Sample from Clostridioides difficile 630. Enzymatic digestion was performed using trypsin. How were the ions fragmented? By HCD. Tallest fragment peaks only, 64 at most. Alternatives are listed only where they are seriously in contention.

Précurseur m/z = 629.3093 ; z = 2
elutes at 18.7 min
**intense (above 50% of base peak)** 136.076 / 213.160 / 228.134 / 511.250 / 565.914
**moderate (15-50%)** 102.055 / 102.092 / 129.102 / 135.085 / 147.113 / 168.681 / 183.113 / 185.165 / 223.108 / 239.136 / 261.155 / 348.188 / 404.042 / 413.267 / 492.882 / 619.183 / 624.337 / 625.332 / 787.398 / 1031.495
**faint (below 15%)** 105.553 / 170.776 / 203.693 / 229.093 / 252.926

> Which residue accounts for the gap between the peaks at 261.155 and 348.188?
Peak-to-peak difference 87.033; matches serine (S), residue mass 87.032.

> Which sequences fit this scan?
LNNEYIYSNK [0.99]

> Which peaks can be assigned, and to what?
102.055: imm(E), 129.102: y1-H2O+, 136.076: imm(Y), 147.113: y1+, 228.134: b2+, 261.155: y2+, 348.188: y3+, 511.250: y4+, 624.337: y5+, 787.398: y6+